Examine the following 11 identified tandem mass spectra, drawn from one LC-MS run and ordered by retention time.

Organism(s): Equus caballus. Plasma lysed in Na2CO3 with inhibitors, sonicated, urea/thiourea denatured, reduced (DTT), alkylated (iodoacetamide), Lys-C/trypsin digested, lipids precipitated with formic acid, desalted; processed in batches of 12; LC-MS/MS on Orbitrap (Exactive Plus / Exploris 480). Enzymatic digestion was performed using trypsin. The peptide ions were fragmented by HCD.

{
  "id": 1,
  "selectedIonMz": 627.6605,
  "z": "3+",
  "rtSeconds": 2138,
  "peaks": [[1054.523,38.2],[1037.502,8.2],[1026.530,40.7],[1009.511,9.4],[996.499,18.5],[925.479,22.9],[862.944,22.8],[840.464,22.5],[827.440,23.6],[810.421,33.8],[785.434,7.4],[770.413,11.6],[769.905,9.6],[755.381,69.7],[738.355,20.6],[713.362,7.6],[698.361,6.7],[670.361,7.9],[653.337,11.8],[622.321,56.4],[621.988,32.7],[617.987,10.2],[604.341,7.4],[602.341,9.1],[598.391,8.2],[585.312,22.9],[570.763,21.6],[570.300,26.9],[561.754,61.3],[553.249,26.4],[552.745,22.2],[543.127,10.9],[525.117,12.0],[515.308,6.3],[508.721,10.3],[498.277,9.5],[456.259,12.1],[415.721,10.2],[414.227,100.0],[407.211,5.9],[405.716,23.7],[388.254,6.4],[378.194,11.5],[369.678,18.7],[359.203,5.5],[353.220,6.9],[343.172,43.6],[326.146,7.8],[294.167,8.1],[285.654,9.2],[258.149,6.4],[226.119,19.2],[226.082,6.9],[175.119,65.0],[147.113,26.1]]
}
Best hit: AQQQSSGLRGIAPMPPSR
Estimated probability: 90%
Also possible: n/a
Modified residues: none; Mass error: -4.8 ppm; Bond coverage: 6 of 17; Protein's organism: Equus caballus; Order not fixed by the main ion series: A1-R9, G10-I11, A12-M14
What each peak is: 755.381 -> y7; 175.119 -> y1; 622.321 -> precursor-NH3^3+ M+1; 810.421 -> b16^2+; 621.988 -> precursor-NH3^3+; 925.479 -> y9; 738.355 -> y7-NH3; 369.678 -> y7-NH3^2+; 996.499 -> b10-NH3; 456.259 -> y4; 378.194 -> y7^2+; 713.362 -> b14^2+; 359.203 -> y3

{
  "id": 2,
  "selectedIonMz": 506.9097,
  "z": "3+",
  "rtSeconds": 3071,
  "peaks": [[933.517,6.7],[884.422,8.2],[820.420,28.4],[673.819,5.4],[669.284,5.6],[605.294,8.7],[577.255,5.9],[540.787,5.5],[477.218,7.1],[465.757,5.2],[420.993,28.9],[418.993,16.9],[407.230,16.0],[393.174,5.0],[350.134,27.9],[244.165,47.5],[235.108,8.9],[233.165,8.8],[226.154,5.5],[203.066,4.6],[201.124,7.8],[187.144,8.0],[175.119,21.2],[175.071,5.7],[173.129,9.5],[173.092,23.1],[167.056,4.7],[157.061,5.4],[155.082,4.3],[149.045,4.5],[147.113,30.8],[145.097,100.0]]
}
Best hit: TASDFISKM[Oxidation]DYPK
Estimated probability: 99%
Also possible: n/a
Modified residues: oxidation on M9; Mass error: +0.0 ppm; Bond coverage: 6 of 12; Protein's organism: Equus caballus; Order not fixed by the main ion series: T1-A2, S3-I6, S7-K8, M9-D10
What each peak is: 145.097 -> a2; 244.165 -> y2; 147.113 -> y1; 820.420 -> y7-CH4SO; 350.134 -> int. SDF; 173.092 -> b2; 407.230 -> y3; 173.129 -> int. IS-CO; 605.294 -> y5-CH4SO; 884.422 -> y7; 201.124 -> int. IS; 175.071 -> int. SD-CO; 669.284 -> y5; 226.154 -> y2-H2O; 673.819 -> y11^2+; 203.066 -> int. SD; 155.082 -> b2-H2O

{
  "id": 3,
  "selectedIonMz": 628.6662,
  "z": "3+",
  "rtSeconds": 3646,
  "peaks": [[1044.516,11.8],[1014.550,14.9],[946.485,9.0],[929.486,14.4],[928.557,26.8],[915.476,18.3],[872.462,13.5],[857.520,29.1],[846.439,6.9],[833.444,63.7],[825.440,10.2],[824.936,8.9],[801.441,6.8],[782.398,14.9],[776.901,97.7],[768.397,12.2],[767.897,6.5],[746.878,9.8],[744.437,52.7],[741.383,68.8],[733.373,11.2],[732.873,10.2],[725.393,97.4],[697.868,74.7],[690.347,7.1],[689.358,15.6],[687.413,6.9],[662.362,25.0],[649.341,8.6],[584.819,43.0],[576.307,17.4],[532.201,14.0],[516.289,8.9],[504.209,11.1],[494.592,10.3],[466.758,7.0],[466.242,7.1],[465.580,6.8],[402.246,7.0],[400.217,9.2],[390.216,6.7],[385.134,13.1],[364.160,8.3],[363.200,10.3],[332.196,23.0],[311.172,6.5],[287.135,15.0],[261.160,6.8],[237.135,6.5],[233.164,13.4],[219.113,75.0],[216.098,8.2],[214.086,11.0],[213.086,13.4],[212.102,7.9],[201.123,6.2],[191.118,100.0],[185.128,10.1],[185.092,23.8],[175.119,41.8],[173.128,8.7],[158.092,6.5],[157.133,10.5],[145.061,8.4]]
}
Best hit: AFLASPEHVNRPVFGSR
Estimated probability: 99%
Also possible: n/a
Modified residues: none; Mass error: -1.8 ppm; Bond coverage: 11 of 16; Protein's organism: Equus caballus; Order not fixed by the main ion series: A1-F2, N10-R11, P12-V13, F14-S16
What each peak is: 191.118 -> a2; 776.901 -> y14^2+; 219.113 -> b2; 697.868 -> y12^2+; 741.383 -> y13^2+; 833.444 -> y15^2+; 584.819 -> y10^2+; 175.119 -> y1; 662.362 -> y6; 185.092 -> int. SP; 332.196 -> b3; 915.476 -> y8-NH3; 576.307 -> y10-NH3^2+; 689.358 -> y12-NH3^2+; 1014.550 -> y9-NH3; 233.164 -> int. FL-CO; 733.373 -> int. PEHVNR; 157.133 -> int. LA-CO; 825.440 -> y15-NH3^2+ M+1; 732.873 -> y13-NH3^2+; 185.128 -> int. LA; 516.289 -> y9^2+; 824.936 -> y15-NH3^2+; 649.341 -> y11^2+; 145.061 -> int. GS; 364.160 -> int. PEH; 466.242 -> y4; 466.758 -> y8^2+; 846.439 -> b16-H2O^2+; 801.441 -> y7-NH3; 261.160 -> int. FL; 237.135 -> int. HV; 158.092 -> y1-NH3; 767.897 -> y14-H2O^2+
Further peaks fit a co-eluting peptide: LSQALGNVTVVR [z=2] - 201.123 -> b2; 400.217 -> b4; 687.413 -> y6; 744.437 -> y7; 857.520 -> y8; 928.557 -> y9

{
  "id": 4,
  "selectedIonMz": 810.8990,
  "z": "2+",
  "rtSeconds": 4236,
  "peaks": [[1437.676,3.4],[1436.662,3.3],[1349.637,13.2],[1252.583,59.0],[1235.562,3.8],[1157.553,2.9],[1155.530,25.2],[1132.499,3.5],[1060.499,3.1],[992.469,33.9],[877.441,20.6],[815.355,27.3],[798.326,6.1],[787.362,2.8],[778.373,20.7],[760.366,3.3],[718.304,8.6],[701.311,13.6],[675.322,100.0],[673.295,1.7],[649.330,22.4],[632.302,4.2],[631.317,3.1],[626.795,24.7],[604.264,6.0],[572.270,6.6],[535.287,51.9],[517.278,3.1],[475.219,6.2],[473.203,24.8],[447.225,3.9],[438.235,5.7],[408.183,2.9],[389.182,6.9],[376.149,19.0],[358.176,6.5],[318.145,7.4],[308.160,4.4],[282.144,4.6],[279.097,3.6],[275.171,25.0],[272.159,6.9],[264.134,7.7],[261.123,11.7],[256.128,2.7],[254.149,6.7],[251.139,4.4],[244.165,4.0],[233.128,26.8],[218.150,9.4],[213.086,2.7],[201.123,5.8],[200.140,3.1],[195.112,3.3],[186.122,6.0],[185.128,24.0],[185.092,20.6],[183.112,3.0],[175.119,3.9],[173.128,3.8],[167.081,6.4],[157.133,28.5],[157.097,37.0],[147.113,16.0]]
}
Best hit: ALSPPYDVENPYGAK
Estimated probability: 99%
Also possible: n/a
Modified residues: none; Mass error: +0.2 ppm; Bond coverage: 13 of 14; Protein's organism: Equus caballus; Order not fixed by the main ion series: A1-L2
What each peak is: 675.322 -> y12^2+; 1252.583 -> y11; 535.287 -> y5; 157.097 -> int. SP-CO; 992.469 -> y9; 157.133 -> a2; 233.128 -> int. PY-CO; 1155.530 -> y10; 275.171 -> y3; 473.203 -> int. PPYD; 626.795 -> y11^2+; 185.128 -> b2; 649.330 -> y6; 778.373 -> y7; 185.092 -> int. SP; 877.441 -> y8; 376.149 -> int. PYD; 147.113 -> y1; 701.311 -> int. PPYDVE; 1349.637 -> y12; 261.123 -> int. PY; 218.150 -> y2; 718.304 -> int. PYDVEN; 264.134 -> int. SPP-H2O; 318.145 -> int. PYG; 272.159 -> b3; 389.182 -> int. PYGA; 254.149 -> b3-H2O; 572.270 -> int. PPYDV; 358.176 -> int. PPY; 167.081 -> int. SP-H2O; 475.219 -> int. PYDV; 604.264 -> int. PYDVE; 201.123 -> y2-NH3; 438.235 -> y4; 282.144 -> int. SPP; 632.302 -> y6-NH3; 244.165 -> a3; 1235.562 -> y11-NH3; 279.097 -> int. YD; 1437.676 -> y13 M+1; 195.112 -> int. PP; 760.366 -> y7-H2O; 1436.662 -> y13; 200.140 -> y2-H2O

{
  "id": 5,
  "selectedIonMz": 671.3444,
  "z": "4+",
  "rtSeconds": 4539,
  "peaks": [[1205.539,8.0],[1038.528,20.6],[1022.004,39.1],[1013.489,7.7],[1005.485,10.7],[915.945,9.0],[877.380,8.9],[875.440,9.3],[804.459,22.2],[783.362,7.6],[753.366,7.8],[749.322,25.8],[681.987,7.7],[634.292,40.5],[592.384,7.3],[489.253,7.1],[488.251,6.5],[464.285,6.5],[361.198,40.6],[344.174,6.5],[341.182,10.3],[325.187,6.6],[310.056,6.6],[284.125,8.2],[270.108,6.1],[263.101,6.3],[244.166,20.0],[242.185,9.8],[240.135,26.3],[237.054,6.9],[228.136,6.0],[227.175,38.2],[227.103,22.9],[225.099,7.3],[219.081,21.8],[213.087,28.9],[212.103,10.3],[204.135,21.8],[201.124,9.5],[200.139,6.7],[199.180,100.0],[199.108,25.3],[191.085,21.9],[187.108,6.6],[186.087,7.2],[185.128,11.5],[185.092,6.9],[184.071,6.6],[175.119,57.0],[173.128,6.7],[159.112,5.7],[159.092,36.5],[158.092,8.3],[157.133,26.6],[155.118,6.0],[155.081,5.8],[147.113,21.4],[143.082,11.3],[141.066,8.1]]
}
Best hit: IILANDPDADRLAVAEKQDSGEWR
Estimated probability: 90%
Also possible: n/a
Modified residues: none; Mass error: +2.8 ppm; Bond coverage: 11 of 23; Order not fixed by the main ion series: L3-D6, P7-D8, A9-D10, R11-V14, A15-E16, S20-E22
What each peak is: 199.180 -> a2; 175.119 -> y1; 361.198 -> y2; 634.292 -> y5; 1022.004 -> y18^2+; 227.175 -> b2; 159.092 -> W immonium; 213.087 -> int. DP; 157.133 -> int. LA-CO; 749.322 -> y6; 1038.528 -> b10; 185.128 -> int. LA; 1005.485 -> y8; 915.945 -> y16^2+; 877.380 -> y7; 158.092 -> y1-NH3; 284.125 -> int. PDA; 1205.539 -> y10; 1013.489 -> y18-NH3^2+; 186.087 -> int. AN; 185.092 -> int. DP-CO; 344.174 -> y2-NH3

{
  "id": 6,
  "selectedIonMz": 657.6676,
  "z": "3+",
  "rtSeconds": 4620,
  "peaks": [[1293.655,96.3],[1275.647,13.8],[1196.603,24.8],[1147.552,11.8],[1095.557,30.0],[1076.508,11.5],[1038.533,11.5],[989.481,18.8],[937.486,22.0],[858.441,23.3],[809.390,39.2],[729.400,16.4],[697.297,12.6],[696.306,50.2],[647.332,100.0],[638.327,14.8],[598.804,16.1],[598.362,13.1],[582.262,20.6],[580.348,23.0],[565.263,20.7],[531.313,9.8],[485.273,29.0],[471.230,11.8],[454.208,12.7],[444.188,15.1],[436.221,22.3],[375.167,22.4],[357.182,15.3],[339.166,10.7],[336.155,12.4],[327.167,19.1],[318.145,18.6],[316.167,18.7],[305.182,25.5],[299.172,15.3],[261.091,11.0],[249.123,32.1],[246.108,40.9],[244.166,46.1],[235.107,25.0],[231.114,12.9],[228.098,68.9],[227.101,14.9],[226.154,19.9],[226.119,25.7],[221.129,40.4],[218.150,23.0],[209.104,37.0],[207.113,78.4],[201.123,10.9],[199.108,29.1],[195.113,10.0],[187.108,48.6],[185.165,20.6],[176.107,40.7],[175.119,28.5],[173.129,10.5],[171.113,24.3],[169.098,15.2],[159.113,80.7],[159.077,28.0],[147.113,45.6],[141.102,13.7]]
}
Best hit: VSFTGSVPTGTKIMEMSAK
Estimated probability: 99%
Also possible: n/a
Modified residues: none; Mass error: -2.2 ppm; Bond coverage: 13 of 18; Order not fixed by the main ion series: V1-S2, F3-V7
What each peak is: 647.332 -> y12^2+; 1293.655 -> y12; 159.113 -> a2; 207.113 -> int. SF-CO; 228.098 -> int. TGS-H2O; 696.306 -> y6; 187.108 -> b2; 147.113 -> y1; 246.108 -> int. TGS; 221.129 -> int. FT-CO; 809.390 -> y7; 249.123 -> int. FT; 1095.557 -> y10; 199.108 -> int. PT; 485.273 -> int. PTGTK; 159.077 -> int. TG; 305.182 -> y3; 235.107 -> int. SF; 1196.603 -> y11; 171.113 -> int. PT-CO; 858.441 -> b9-H2O; 218.150 -> y2; 436.221 -> y4; 937.486 -> y8; 565.263 -> y5; 316.167 -> b3-H2O; 318.145 -> int. SFT-H2O; 598.804 -> y11^2+; 169.098 -> b2-H2O; 638.327 -> y12-H2O^2+; 1275.647 -> y12-H2O; 231.114 -> int. FT-H2O; 336.155 -> int. SFT; 1038.533 -> y9; 261.091 -> int. ME; 201.123 -> y2-NH3

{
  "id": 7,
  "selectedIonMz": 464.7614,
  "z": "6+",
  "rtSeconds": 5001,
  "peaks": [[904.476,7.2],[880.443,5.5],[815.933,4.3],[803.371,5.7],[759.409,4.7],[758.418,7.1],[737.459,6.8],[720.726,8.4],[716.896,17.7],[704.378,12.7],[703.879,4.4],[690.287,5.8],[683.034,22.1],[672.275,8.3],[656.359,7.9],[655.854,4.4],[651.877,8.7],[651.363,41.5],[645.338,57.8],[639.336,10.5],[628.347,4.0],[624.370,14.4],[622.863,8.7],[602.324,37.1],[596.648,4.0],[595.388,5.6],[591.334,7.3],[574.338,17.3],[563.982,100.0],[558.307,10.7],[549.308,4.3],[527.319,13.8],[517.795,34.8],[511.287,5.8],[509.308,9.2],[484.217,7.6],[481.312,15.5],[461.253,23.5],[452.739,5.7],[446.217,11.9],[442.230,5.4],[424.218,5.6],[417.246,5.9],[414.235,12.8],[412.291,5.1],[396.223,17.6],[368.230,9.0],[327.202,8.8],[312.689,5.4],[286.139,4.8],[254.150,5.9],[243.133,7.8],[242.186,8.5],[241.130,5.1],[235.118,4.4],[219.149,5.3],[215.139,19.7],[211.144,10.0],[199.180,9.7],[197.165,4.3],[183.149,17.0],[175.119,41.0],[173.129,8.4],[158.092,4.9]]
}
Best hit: IKIGDPLLEDTRMGPLINRPHLER
Estimated probability: 99%
Also possible: n/a
Modified residues: none; Mass error: -1.0 ppm; Bond coverage: 16 of 23; Order not fixed by the main ion series: I1-K2, I3-G4, T11-R12, M13-G14, N18-R19, P20-H21, L22-E23
What each peak is: 563.982 -> y14^3+; 645.338 -> y16^3+; 651.363 -> y5; 175.119 -> y1; 602.324 -> y15^3+; 517.795 -> y8^2+; 461.253 -> y7^2+; 683.034 -> y17^3+; 215.139 -> int. LE-CO; 716.896 -> y12^2+; 574.338 -> y9^2+; 183.149 -> int. PL-CO; 624.370 -> b6; 527.319 -> b5; 414.235 -> int. KIGD; 446.217 -> int. TRMG; 211.144 -> int. PL; 509.308 -> b5-H2O; 622.863 -> y10^2+; 242.186 -> b2; 720.726 -> y18^3+; 243.133 -> int. LE; 904.476 -> y7-NH3; 737.459 -> b7; 417.246 -> y3; 452.739 -> y7-NH3^2+; 312.689 -> b6^2+; 412.291 -> b4; 158.092 -> y1-NH3; 286.139 -> int. IGD; 235.118 -> int. PH

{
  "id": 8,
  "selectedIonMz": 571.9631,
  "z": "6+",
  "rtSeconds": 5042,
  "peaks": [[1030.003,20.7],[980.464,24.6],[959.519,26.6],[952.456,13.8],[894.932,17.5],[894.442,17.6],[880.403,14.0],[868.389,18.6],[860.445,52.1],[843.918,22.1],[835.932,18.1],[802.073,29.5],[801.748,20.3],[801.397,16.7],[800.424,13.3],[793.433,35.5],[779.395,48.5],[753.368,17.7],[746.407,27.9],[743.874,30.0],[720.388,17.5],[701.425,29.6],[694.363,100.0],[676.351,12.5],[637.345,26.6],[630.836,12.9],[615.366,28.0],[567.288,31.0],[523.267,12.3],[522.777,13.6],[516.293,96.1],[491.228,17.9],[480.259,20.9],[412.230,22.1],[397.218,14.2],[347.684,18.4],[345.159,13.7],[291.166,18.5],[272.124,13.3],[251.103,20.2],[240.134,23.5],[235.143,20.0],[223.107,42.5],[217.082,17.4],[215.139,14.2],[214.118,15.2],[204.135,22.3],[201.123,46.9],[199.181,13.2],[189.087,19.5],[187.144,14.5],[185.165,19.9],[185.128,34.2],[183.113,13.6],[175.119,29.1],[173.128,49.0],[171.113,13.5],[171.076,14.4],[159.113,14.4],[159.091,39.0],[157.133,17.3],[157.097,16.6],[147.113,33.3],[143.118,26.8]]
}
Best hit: VGDTEASAVARAQHRHWADLVLSYVGPQHAGK
Estimated probability: 90%
Also possible: n/a
Modified residues: none; Mass error: +0.2 ppm; Bond coverage: 10 of 31; Protein's organism: Equus caballus; Order not fixed by the main ion series: V1-G2, T4-H16, W17-D19, L20-Y24, P27-Q28, H29-A30
What each peak is: 694.363 -> y7; 159.091 -> W immonium; 793.433 -> y8; 147.113 -> y1; 637.345 -> y6; 204.135 -> y2; 412.230 -> y4; 843.918 -> b16^2+; 1030.003 -> b19^2+; 347.684 -> y7^2+; 157.097 -> b2; 397.218 -> y8^2+; 272.124 -> b3; 523.267 -> y5-NH3

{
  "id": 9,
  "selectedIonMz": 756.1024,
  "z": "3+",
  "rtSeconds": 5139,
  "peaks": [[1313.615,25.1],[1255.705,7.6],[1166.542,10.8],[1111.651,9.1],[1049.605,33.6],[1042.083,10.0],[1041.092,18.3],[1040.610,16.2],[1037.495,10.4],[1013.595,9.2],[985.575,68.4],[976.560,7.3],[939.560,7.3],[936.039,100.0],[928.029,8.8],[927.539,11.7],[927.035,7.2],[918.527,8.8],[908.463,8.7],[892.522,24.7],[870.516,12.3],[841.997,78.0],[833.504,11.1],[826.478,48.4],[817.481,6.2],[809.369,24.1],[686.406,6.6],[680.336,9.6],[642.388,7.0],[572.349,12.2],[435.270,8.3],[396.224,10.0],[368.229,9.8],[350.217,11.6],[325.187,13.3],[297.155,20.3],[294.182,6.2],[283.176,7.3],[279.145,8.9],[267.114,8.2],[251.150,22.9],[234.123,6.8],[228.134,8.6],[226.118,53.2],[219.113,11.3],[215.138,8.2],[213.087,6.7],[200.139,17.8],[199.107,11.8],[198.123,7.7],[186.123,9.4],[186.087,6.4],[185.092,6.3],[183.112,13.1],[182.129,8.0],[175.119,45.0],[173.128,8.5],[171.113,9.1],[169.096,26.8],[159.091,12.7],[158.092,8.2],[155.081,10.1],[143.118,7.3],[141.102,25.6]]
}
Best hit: APQVSTPTLVEIGRTLGKVGSR
Estimated probability: 90%
Also possible: n/a
Modified residues: none; Mass error: +2.2 ppm; Bond coverage: 9 of 21; Protein's organism: Equus caballus; Order not fixed by the main ion series: A1-P2, P7-L9, V10-E11, I12-R14, T15-S21
What each peak is: 936.039 -> y18^2+; 841.997 -> y16^2+; 985.575 -> y19^2+; 226.118 -> int. PQ; 175.119 -> y1; 1049.605 -> y20^2+; 169.096 -> b2; 141.102 -> a2; 892.522 -> y17^2+; 297.155 -> b3; 1041.092 -> y20-NH3^2+; 200.139 -> int. QV-CO; 325.187 -> int. PQV; 572.349 -> y11^2+; 199.107 -> int. TP; 927.539 -> y18-H2O^2+ M+1; 396.224 -> b4; 368.229 -> a4; 186.123 -> int. GK; 171.113 -> int. IG; 279.145 -> b3-H2O; 228.134 -> int. QV; 158.092 -> y1-NH3; 215.138 -> int. TL; 198.123 -> int. PQ-CO; 1255.705 -> y12-NH3; 143.118 -> int. IG-CO; 927.035 -> y18-H2O^2+; 686.406 -> y13^2+; 817.481 -> y8

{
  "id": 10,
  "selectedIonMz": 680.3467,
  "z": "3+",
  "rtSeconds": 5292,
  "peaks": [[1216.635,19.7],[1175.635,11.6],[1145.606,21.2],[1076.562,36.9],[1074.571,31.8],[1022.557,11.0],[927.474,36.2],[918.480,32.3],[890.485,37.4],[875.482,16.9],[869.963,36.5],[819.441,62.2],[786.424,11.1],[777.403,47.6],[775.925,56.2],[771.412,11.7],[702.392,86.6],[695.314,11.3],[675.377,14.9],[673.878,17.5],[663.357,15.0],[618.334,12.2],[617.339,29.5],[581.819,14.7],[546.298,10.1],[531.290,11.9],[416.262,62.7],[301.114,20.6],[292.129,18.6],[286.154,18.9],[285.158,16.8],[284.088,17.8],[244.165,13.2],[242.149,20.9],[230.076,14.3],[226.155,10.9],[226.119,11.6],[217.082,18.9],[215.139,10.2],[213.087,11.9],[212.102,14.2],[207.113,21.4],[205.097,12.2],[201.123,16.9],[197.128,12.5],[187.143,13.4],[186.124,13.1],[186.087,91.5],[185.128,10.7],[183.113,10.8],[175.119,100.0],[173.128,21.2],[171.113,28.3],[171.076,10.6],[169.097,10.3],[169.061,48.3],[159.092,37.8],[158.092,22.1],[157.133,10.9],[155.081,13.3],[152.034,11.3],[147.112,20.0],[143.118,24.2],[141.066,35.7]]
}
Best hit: ANDTSFGLAAGVFTRDIQR
Estimated probability: 99%
Also possible: n/a
Modified residues: none; Mass error: -2.4 ppm; Bond coverage: 12 of 18; Order not fixed by the main ion series: A1-N2, G11-R15, I17-Q18
What each peak is: 175.119 -> y1; 186.087 -> b2; 702.392 -> y13^2+; 416.262 -> y3; 819.441 -> y15^2+; 775.925 -> y14^2+; 169.061 -> b2-NH3; 869.963 -> y16^2+; 927.474 -> y17^2+; 918.480 -> y7-NH3; 1074.571 -> y9-NH3; 617.339 -> y11^2+; 171.113 -> int. GL; 143.118 -> int. GL-CO; 158.092 -> a2; 1145.606 -> y10-NH3; 242.149 -> int. IQ; 301.114 -> b3; 1216.635 -> y11-NH3; 217.082 -> int. DT; 286.154 -> y2-NH3; 292.129 -> int. SFG; 284.088 -> b3-NH3; 673.878 -> y12^2+; 581.819 -> y10^2+; 230.076 -> int. ND; 205.097 -> int. FG; 531.290 -> y4; 771.412 -> y6-NH3; 157.133 -> int. LA-CO; 185.128 -> int. LA; 546.298 -> y9^2+

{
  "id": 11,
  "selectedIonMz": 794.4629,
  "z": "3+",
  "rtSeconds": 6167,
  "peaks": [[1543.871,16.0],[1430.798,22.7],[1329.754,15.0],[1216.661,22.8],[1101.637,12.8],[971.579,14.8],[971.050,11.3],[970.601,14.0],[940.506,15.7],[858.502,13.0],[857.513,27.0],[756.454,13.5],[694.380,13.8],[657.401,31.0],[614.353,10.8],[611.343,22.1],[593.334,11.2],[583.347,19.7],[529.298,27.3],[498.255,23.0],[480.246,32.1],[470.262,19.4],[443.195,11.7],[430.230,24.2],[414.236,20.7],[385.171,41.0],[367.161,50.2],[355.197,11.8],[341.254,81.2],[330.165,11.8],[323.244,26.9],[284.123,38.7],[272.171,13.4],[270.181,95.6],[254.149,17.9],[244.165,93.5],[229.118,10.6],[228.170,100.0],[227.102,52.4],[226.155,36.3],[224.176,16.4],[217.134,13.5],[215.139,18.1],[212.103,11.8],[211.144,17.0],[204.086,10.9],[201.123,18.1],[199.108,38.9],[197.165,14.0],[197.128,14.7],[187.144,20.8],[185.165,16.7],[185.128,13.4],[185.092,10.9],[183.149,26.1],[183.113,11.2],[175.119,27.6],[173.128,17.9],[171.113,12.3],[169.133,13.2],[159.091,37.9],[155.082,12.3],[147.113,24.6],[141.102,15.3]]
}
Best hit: VKIPEGTILTLDMLTVKVGEPK
Estimated probability: 99%
Also possible: n/a
Modified residues: none; Mass error: +0.7 ppm; Bond coverage: 15 of 21; Protein's organism: Equus caballus; Order not fixed by the main ion series: V1-K2, P4-I8, G19-E20
What each peak is: 228.170 -> b2; 244.165 -> y2; 341.254 -> b3; 385.171 -> int. PEGT; 284.123 -> int. PEG; 226.155 -> y2-H2O; 657.401 -> y6; 529.298 -> y5; 857.513 -> y8; 323.244 -> b3-H2O; 147.113 -> y1; 430.230 -> y4; 498.255 -> int. PEGTI; 1216.661 -> y11; 1430.798 -> y13; 611.343 -> int. PEGTIL; 414.236 -> int. KVGE; 211.144 -> b2-NH3; 1543.871 -> y14; 1329.754 -> y12; 970.601 -> y9; 756.454 -> y7; 1101.637 -> y10; 355.197 -> y3-H2O; 330.165 -> int. TLD